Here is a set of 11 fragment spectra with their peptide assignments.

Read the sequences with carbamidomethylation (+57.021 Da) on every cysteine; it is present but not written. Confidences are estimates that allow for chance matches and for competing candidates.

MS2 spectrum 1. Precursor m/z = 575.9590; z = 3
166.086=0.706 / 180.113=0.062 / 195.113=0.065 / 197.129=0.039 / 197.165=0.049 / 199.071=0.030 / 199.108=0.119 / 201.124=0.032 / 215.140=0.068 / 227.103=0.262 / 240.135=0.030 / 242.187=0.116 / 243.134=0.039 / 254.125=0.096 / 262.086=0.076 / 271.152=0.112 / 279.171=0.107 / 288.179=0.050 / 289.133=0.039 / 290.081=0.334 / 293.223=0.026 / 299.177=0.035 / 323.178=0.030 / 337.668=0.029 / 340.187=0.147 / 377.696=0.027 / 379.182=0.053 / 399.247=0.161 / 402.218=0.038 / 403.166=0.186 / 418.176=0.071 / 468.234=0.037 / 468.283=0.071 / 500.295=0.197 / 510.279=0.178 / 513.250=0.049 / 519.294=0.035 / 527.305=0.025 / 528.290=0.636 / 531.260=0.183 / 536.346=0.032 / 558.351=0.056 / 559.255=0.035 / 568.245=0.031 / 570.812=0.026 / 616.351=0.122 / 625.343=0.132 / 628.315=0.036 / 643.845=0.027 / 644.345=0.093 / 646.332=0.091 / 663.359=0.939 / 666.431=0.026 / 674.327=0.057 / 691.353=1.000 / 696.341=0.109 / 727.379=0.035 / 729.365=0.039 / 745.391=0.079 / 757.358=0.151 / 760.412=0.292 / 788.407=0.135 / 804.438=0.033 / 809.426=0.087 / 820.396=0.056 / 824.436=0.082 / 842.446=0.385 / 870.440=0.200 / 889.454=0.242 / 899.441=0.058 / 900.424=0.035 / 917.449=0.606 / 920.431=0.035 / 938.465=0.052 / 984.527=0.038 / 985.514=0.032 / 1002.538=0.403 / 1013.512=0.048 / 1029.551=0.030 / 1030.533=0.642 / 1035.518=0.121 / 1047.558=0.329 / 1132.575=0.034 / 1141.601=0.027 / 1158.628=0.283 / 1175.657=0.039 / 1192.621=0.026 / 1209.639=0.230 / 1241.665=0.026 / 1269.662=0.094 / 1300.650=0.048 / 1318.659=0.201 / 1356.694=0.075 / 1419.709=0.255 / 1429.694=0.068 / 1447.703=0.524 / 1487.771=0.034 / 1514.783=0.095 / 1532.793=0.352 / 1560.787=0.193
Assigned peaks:
166.086 y1 +F
279.171 y2 +L
568.245 y4 +CE
696.341 y5 +K
809.426 y6 +L
938.465 y7 +E
1035.518 y8 +P
271.152 b2 +NR
399.247 b3 +K
528.290 b4 +E
691.353 b5 +Y
788.407 b6 +P
917.449 b7 +E
1030.533 b8 +L
1158.628 b9 +K
1318.659 b10 +C
1447.703 b11 +E
1560.787 b12 +L
254.125 b2-NH3
510.279 b4-H2O
674.327 b5-NH3
337.668 b5-NH3++
899.441 b7-H2O
900.424 b7-NH3
1013.512 b8-NH3
1141.601 b9-NH3
570.812 b9-H2O++
1300.650 b10-H2O
1429.694 b11-H2O
500.295 a4
663.359 a5
760.412 a6
889.454 a7
1002.538 a8
1419.709 a11
1532.793 a12
199.108 internal PE-CO
215.140 internal EL-CO
227.103 internal PE
242.187 internal LK
243.134 internal EL
262.086 internal CE-CO
289.133 internal KC
290.081 internal CE
340.187 internal PEL
402.218 internal LKC
403.166 internal CEL
418.176 internal KCE
468.283 internal PELK
531.260 internal ELKC
628.315 internal PELKC
757.358 internal PELKCE
Best hit: NRKEYPELKCELF
How sure: 99%

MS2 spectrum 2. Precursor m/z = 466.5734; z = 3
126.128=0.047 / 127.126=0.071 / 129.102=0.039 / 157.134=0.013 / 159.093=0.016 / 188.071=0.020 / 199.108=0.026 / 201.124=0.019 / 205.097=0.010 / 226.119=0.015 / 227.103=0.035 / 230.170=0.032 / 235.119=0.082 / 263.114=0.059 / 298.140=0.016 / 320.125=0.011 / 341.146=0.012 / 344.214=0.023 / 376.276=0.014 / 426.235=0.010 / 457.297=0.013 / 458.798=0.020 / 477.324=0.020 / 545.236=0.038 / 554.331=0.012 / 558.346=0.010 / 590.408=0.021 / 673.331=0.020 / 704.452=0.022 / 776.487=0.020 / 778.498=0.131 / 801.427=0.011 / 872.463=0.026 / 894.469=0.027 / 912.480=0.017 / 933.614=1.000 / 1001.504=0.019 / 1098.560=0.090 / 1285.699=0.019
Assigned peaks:
205.097 y1 +W
320.125 y2 +D
545.236 y4 +PQ
673.331 y5 +K
801.427 y6 +K
872.463 y7 +A
1001.504 y8 +E
1098.560 y9 +P
157.134 a2
159.093 immonium W
Best hit: IADPEAKKPQDW
How sure: 90%

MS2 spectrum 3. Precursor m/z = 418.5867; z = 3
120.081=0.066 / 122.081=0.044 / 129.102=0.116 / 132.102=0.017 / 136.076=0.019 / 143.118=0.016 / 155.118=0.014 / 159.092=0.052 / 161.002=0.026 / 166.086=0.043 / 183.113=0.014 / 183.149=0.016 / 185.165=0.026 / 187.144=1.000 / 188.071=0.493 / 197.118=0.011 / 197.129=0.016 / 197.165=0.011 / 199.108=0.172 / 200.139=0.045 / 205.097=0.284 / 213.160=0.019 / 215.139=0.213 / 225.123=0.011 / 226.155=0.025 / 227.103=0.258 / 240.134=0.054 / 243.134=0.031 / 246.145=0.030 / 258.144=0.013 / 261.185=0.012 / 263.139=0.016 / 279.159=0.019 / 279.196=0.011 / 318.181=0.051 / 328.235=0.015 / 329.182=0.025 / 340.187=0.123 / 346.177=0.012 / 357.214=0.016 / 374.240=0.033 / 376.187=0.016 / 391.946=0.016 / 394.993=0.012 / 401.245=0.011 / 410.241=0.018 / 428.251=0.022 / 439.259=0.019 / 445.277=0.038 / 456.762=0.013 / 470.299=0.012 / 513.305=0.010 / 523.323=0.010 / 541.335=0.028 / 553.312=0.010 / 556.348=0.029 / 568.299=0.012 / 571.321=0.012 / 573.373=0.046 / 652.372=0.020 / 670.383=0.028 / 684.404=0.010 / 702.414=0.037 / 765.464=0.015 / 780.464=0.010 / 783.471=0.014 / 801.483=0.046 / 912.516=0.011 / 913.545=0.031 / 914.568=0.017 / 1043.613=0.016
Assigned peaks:
132.102 y1 +L
246.145 y2 +N
374.240 y3 +K
445.277 y4 +A
573.373 y5 +K
702.414 y6 +E
801.483 y7 +V
401.245 y7++
914.568 y8 +L
1043.613 y9 +E
340.187 b3 +LPE
357.214 y3-NH3
428.251 y4-NH3
556.348 y5-NH3
684.404 y6-H2O
783.471 y7-H2O
513.305 y9-H2O++
553.312 b10-NH3++
183.149 a2
Best hit: LPELVEKAKNL
How sure: 90%

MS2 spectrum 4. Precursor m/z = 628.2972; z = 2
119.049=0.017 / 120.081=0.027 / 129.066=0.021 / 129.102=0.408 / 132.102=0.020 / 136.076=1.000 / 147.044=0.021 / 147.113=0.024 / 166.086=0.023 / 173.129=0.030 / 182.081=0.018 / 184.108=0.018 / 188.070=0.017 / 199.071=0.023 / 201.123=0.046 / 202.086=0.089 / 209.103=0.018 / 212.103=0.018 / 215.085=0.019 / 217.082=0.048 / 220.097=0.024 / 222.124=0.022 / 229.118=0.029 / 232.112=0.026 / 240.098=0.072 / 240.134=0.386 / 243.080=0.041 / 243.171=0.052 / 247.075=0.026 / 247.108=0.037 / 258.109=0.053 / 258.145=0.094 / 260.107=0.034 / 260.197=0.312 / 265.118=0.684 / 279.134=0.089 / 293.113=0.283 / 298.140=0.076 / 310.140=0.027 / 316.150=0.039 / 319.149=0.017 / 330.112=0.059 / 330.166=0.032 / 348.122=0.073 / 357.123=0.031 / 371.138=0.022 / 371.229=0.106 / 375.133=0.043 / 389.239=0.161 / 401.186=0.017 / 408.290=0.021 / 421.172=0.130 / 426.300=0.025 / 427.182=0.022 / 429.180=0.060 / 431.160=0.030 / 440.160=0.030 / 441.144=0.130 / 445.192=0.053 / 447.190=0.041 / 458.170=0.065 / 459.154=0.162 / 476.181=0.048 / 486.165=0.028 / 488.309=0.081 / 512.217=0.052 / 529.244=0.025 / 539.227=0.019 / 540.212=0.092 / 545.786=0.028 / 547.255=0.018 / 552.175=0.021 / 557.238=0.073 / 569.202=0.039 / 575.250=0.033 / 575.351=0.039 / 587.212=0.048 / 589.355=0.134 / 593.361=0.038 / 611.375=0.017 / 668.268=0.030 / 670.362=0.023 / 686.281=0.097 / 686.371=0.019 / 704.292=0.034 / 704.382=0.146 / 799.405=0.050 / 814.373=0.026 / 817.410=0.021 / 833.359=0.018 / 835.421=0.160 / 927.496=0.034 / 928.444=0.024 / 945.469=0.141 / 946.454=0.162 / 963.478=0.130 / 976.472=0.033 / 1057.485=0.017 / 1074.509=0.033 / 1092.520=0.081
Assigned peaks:
132.102 y1 +L
260.197 y2 +K
389.239 y3 +E
488.309 y4 +V
589.355 y5 +T
704.382 y6 +D
835.421 y7 +M
963.478 y8 +Q
1092.520 y9 +E
293.113 b2 +YE
421.172 b3 +Q
243.171 y2-NH3
371.229 y3-H2O
686.371 y6-H2O
817.410 y7-H2O
945.469 y8-H2O
946.454 y8-NH3
1074.509 y9-H2O
265.118 a2
173.129 internal TV-CO
199.071 internal DT-H2O
201.123 internal TV
217.082 internal DT
229.118 internal VE
232.112 internal QM-CO
240.098 internal EQ-H2O
240.134 internal EK-H2O
247.075 internal MD
258.109 internal EQ
258.145 internal EK
260.107 internal QM
298.140 internal DTV-H2O
316.150 internal DTV
330.112 internal MDT-H2O
330.166 internal TVE
348.122 internal MDT
375.133 internal QMD
445.192 internal DTVE
447.190 internal MDTV
476.181 internal QMDT
136.076 immonium Y
Best hit: YEQMDTVEKL
How sure: 99%

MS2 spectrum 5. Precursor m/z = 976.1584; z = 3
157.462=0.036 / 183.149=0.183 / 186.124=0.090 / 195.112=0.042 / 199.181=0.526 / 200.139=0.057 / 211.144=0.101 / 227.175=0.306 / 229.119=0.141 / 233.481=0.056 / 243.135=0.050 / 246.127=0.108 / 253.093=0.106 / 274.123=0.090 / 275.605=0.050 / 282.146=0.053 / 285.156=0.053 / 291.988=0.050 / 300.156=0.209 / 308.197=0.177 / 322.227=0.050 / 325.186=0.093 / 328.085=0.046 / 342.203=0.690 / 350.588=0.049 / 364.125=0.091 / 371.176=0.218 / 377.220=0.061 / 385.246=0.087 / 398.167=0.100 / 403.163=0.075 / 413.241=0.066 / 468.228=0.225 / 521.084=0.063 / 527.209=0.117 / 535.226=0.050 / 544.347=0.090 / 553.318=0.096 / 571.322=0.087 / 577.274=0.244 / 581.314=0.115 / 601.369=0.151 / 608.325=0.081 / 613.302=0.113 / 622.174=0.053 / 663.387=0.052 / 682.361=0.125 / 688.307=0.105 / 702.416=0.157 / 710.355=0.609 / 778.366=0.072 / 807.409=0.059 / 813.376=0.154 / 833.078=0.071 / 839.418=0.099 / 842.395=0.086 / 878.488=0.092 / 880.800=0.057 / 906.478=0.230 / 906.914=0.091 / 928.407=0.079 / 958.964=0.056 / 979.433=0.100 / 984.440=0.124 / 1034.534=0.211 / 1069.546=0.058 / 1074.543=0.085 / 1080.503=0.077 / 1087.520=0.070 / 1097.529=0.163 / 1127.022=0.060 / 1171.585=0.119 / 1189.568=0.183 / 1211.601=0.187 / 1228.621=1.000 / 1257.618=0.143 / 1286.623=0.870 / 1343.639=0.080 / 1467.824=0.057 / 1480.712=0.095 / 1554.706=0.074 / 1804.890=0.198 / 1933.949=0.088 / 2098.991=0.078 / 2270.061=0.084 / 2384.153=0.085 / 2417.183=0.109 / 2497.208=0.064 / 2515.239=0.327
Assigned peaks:
544.347 y5
601.369 y6 +G
702.416 y7 +T
1074.543 y10 +NEE
1228.621 y12 +PG
1343.639 y13 +D
1480.712 y14 +H
1804.890 y17 +PVQ
1933.949 y18 +E
2417.183 y22
1257.618 y23++ +P
227.175 b2 +IL
342.203 b3 +D
413.241 b4 +A
1211.601 y12-NH3
958.964 y18-NH3++
2497.208 y23-NH3
199.181 a2
385.246 a4
285.156 internal GNL
300.156 internal LDA
308.197 internal PPL
325.186 internal PVQ
371.176 internal PLC
398.167 internal PGNE
403.163 internal CIE
468.228 internal PPLC
527.209 internal PGNEE
577.274 internal PVQHD
581.314 internal PPLCI
613.302 internal PLCIE
710.355 internal PPLCIE
Best hit: ILDAPPLCIEPVQHDPGNEETGKGNLL
How sure: 99%

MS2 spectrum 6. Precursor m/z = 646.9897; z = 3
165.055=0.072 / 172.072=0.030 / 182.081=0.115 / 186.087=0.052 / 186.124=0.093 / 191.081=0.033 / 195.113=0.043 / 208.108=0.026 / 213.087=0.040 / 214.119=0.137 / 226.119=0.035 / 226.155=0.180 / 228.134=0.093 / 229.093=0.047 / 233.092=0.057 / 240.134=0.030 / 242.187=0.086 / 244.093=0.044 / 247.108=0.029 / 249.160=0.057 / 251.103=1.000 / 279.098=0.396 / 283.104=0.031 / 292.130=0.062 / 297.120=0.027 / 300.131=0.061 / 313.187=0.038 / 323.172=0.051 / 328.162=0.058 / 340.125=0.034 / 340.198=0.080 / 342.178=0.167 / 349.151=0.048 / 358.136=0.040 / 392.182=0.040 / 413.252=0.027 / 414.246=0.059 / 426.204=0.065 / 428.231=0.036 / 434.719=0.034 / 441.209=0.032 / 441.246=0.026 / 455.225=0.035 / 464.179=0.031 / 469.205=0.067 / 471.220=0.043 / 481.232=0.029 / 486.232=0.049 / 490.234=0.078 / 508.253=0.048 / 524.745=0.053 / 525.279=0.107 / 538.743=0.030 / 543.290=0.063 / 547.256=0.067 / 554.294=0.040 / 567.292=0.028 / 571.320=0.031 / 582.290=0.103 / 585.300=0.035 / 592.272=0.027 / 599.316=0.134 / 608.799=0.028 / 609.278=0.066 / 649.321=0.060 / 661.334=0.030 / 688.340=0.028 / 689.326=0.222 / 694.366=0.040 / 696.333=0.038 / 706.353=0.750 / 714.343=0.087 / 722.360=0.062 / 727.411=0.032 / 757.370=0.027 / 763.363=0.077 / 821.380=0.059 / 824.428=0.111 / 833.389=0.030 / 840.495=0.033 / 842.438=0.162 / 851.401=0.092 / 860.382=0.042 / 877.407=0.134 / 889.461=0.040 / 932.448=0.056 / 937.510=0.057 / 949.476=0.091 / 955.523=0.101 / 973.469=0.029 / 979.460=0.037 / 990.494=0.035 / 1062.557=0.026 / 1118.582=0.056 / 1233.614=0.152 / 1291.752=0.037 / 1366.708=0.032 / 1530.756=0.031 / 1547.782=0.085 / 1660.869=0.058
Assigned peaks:
182.081 y1 +Y
706.353 y6
821.380 y7 +D
949.476 y8 +K
1062.557 y9 +L
1547.782 y13
1660.869 y14 +I
554.294 y14+++
279.098 b2 +DY
392.182 b3 +I
649.321 b5 +KE
763.363 b6 +N
877.407 b7 +N
990.494 b8 +L
1118.582 b9 +K
1233.614 b10 +D
292.130 y2-H2O
349.151 y3-H2O
464.179 y4-NH3
592.272 y5-NH3
689.326 y6-NH3
932.448 y8-NH3
1530.756 y13-NH3
860.382 b7-NH3
973.469 b8-NH3
608.799 b10-NH3++
251.103 a2
172.072 internal NG
186.087 internal GQ
213.087 internal DP
226.155 internal PK
228.134 internal NL
229.093 internal NN
242.187 internal IK
244.093 internal EN
300.131 internal NGQ
340.125 internal ENN-H2O
340.198 internal PKN
342.178 internal NNL
358.136 internal ENN
455.225 internal DPKN
471.220 internal ENNL
486.232 internal KENN
525.279 internal PKNGQ
Best hit: DYIKENNLKDPKNGQY
How sure: 99%

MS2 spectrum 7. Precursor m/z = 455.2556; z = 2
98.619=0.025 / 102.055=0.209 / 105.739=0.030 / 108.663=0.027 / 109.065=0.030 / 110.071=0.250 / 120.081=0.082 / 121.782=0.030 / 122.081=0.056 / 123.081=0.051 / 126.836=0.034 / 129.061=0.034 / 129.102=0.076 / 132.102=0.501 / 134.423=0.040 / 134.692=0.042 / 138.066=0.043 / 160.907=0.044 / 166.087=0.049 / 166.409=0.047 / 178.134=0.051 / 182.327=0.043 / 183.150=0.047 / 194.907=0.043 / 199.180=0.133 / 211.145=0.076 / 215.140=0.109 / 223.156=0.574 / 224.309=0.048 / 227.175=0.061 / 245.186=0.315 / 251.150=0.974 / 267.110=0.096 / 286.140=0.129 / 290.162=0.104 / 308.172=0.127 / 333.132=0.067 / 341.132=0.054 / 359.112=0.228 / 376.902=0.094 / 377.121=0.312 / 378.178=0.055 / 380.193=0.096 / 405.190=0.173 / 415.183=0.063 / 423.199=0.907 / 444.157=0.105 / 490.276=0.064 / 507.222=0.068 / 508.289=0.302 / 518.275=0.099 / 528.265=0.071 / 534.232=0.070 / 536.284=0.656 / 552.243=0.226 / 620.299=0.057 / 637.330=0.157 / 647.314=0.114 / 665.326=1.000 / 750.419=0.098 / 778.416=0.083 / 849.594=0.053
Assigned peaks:
132.102 y1 +L
245.186 y2 +L
251.150 b2 +HL
308.172 b3 +G
423.199 b4 +D
536.284 b5 +I
665.326 b6 +E
778.416 b7 +L
227.175 y2-H2O
290.162 b3-H2O
405.190 b4-H2O
518.275 b5-H2O
647.314 b6-H2O
223.156 a2
508.289 a5
637.330 a6
750.419 a7
286.140 internal LGD
415.183 internal GDIE
102.055 immonium E
110.071 immonium H
Best hit: HLGDIELL
How sure: 99%

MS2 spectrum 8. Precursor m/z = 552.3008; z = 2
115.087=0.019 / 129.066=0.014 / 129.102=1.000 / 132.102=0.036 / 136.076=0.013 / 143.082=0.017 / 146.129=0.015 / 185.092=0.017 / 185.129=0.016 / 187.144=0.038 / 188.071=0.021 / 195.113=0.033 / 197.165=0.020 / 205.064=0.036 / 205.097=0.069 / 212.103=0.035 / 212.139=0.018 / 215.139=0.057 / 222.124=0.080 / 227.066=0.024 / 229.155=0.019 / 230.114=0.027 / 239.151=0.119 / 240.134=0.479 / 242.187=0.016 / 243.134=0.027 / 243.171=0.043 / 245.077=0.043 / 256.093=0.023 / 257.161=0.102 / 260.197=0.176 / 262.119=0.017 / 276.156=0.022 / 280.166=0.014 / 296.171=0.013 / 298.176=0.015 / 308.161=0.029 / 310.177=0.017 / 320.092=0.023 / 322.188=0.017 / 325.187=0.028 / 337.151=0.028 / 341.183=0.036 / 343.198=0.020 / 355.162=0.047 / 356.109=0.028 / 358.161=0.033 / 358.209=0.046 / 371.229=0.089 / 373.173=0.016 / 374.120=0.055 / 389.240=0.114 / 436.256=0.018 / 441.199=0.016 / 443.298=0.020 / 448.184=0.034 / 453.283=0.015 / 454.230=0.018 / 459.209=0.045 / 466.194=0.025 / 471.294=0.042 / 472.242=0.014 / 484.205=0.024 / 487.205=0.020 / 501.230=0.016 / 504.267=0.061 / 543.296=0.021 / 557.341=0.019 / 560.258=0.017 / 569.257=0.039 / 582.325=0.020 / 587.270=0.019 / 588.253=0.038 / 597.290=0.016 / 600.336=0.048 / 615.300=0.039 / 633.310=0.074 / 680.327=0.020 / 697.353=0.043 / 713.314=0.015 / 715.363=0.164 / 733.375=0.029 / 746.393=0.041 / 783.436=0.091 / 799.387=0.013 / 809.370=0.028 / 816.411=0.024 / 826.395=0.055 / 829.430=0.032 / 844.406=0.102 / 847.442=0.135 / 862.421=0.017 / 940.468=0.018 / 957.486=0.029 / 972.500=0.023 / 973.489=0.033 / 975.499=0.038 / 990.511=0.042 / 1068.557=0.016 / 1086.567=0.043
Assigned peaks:
132.102 y1 +L
260.197 y2 +K
389.240 y3 +E
504.267 y4 +D
633.310 y5 +E
746.393 y6 +I
847.442 y7 +T
975.499 y8 +Q
257.161 b2 +KQ
358.209 b3 +T
471.294 b4 +I
600.336 b5 +E
715.363 b6 +D
844.406 b7 +E
972.500 b8 +K
242.187 y2-H2O
243.171 y2-NH3
371.229 y3-H2O
615.300 y5-H2O
829.430 y7-H2O
957.486 y8-H2O
239.151 b2-H2O
240.134 b2-NH3
341.183 b3-NH3
453.283 b4-H2O
582.325 b5-H2O
697.353 b6-H2O
826.395 b7-H2O
443.298 a4
816.411 a7
543.296 p-H2O++
187.144 internal TI-CO
212.103 internal QT-H2O
215.139 internal TI
227.066 internal ED-H2O
230.114 internal QT
243.134 internal IE
245.077 internal ED
325.187 internal QTI-H2O
343.198 internal QTI
355.162 internal DEK-H2O
356.109 internal EDE-H2O
358.161 internal IED
373.173 internal DEK
374.120 internal EDE
459.209 internal TIED
472.242 internal QTIE
487.205 internal IEDE
Best hit: KQTIEDEKL
How sure: 99%

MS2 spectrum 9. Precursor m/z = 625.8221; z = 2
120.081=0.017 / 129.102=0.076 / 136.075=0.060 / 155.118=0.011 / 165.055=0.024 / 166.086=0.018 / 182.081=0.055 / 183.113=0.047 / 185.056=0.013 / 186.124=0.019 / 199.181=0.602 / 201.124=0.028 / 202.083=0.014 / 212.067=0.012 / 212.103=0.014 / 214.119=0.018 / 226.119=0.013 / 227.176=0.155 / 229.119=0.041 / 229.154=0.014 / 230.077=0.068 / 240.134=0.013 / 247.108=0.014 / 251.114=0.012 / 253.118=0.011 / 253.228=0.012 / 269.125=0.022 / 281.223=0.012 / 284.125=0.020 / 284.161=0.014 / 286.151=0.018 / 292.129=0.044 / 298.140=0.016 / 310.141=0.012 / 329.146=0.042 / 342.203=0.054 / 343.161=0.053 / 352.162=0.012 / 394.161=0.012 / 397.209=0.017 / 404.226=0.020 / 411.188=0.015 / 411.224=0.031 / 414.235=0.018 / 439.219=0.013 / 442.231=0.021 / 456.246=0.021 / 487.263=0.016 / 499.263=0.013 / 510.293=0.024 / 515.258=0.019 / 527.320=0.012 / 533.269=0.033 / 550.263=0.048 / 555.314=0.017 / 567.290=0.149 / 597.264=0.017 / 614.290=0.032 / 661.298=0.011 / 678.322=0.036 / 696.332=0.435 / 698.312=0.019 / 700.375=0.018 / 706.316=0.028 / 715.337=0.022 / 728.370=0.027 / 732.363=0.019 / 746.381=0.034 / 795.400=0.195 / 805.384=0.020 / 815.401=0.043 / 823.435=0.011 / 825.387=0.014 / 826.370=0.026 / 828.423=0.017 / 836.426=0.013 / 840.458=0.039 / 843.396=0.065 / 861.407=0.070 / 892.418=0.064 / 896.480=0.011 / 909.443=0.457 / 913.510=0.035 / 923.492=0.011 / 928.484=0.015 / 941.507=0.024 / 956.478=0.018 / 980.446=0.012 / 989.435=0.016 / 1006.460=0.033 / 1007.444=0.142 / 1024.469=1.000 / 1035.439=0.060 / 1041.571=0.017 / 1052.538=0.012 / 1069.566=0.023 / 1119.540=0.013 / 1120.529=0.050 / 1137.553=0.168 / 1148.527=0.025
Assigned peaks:
182.081 y1 +Y
310.141 y2 +Q
411.188 y3 +T
567.290 y4 +R
696.332 y5 +E
795.400 y6 +V
909.443 y7 +N
1024.469 y8 +D
1137.553 y9 +L
227.176 b2 +LL
342.203 b3 +D
456.246 b4 +N
555.314 b5 +V
840.458 b7 +ER
941.507 b8 +T
1069.566 b9 +Q
292.129 y2-H2O
394.161 y3-NH3
550.263 y4-NH3
678.322 y5-H2O
892.418 y7-NH3
1006.460 y8-H2O
1007.444 y8-NH3
1119.540 y9-H2O
1120.529 y9-NH3
439.219 b4-NH3
823.435 b7-NH3
923.492 b8-H2O
1052.538 b9-NH3
199.181 a2
527.320 a5
913.510 a8
1041.571 a9
186.124 internal NV-CO
201.124 internal LD-CO
202.083 internal DN-CO
214.119 internal NV
229.119 internal LD
230.077 internal DN
286.151 internal ER
329.146 internal DNV
343.161 internal LDN
442.231 internal LDNV
499.263 internal NVER
515.258 internal ERTQ
136.075 immonium Y
Best hit: LLDNVERTQY
How sure: 99%

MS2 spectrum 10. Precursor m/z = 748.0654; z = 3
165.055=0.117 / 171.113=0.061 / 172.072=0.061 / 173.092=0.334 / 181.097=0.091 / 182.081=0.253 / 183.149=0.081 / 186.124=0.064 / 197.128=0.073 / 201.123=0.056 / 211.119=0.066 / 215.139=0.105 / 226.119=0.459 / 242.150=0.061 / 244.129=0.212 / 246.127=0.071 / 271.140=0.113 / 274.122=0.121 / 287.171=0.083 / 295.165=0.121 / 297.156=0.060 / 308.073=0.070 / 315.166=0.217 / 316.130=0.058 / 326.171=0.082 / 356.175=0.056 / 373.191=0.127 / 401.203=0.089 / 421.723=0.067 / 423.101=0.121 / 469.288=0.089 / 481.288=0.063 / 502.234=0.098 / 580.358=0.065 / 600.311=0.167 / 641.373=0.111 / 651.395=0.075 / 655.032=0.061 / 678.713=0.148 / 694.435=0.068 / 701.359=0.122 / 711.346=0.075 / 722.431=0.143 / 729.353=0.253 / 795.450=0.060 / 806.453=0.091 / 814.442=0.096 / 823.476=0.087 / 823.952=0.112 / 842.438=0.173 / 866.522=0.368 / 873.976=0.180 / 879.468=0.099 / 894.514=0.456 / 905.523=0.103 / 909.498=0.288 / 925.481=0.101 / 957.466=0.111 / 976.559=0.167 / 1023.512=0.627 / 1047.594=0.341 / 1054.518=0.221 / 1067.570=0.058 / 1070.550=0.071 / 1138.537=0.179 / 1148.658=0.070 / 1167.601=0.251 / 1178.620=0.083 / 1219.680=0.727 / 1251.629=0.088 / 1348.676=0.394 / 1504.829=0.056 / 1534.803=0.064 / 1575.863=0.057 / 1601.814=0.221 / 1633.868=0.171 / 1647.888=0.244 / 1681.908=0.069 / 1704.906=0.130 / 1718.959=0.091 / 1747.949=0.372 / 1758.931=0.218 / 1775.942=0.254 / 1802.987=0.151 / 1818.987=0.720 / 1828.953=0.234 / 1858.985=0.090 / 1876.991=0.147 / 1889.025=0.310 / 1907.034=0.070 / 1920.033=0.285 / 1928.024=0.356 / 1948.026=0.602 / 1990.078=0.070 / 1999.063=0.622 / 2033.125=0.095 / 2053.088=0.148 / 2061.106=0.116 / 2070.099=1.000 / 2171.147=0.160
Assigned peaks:
182.081 y1 +Y
295.165 y2 +I
1023.512 y8
1138.537 y9 +D
1251.629 y10 +L
1348.676 y11 +P
1601.814 y14 +PGV
879.468 y15++ +R
1828.953 y16 +A
1928.024 y17 +V
1999.063 y18 +A
2070.099 y19 +A
2171.147 y20 +T
173.092 b2 +AT
244.129 b3 +A
315.166 b4 +A
641.373 b7 +VAR
795.450 b9 +PG
894.514 b10 +V
1219.680 b13 +PLD
1504.829 b15 +ER
1633.868 b16 +E
1818.987 b18 +GK
1948.026 b19 +E
2061.106 b20 +I
2053.088 y19-NH3
226.119 b3-H2O
297.156 b4-H2O
287.171 a4
866.522 a10
1920.033 a19
2033.125 a20
171.113 internal AV
186.124 internal GK
197.128 internal VP
242.150 internal AAV
326.171 internal PLD
Best hit: ATAAVARPGVPLDEREGKEIY
How sure: 99%

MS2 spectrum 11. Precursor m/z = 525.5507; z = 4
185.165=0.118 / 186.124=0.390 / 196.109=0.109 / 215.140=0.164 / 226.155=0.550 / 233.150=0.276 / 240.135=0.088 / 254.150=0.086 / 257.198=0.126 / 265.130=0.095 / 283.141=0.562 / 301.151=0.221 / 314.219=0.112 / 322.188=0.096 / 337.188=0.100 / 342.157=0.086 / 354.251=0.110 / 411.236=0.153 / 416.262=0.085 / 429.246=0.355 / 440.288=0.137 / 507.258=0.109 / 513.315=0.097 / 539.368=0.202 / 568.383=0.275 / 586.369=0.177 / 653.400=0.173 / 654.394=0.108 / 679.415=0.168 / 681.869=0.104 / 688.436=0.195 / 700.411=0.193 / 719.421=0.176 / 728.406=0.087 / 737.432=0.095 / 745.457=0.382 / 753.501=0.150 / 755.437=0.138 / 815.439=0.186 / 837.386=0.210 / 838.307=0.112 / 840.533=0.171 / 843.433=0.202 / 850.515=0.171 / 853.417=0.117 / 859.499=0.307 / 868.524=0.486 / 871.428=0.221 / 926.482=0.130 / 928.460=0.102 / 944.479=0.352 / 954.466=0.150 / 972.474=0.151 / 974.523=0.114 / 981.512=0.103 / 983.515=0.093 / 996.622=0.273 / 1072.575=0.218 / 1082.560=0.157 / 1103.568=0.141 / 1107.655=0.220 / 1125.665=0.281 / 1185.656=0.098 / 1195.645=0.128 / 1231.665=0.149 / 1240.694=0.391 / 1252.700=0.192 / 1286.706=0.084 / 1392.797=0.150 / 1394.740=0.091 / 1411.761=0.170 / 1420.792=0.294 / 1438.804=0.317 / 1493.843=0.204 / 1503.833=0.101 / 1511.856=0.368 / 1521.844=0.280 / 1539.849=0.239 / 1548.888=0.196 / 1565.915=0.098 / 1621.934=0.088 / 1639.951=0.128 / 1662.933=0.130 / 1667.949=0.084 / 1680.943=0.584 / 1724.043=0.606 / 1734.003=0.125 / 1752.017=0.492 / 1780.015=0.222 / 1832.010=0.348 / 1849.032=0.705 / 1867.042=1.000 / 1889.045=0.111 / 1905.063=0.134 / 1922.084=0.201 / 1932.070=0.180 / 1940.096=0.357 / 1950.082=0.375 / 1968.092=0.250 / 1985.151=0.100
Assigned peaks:
233.150 y2 +TL
688.436 y6
745.457 y7 +G
859.499 y8 +N
974.523 y9 +D
1103.568 y10 +E
1231.665 y11 +K
301.151 b3 +DGK
429.246 b4 +K
654.394 b6 +PK
755.437 b7 +T
868.524 b8 +I
996.622 b9 +K
1125.665 b10 +E
1240.694 b11 +D
1411.761 b13 +NG
1680.943 b15 +IR
1780.015 b16 +V
1867.042 b17 +S
1968.092 b18 +T
215.140 y2-H2O
283.141 b3-H2O
411.236 b4-H2O
737.432 b7-H2O
850.515 b8-H2O
1107.655 b10-H2O
1394.740 b13-NH3
1662.933 b15-H2O
1849.032 b17-H2O
1950.082 b18-H2O
840.533 a8
1752.017 a16
1940.096 a18
186.124 internal GK
226.155 internal KP
257.198 internal KK
314.219 internal GKK
354.251 internal KKP
440.288 internal PKTI
568.383 internal PKTIK
Best hit: DGKKPKTIKEDNGIRVSTL
How sure: 99%

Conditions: Species of origin: Caenorhabditis elegans. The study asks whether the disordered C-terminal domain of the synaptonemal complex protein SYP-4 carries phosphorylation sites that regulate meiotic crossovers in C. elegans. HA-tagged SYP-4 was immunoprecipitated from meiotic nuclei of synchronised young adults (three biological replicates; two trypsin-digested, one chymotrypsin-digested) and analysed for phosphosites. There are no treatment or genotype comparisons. Protease for the digest: chymotrypsin.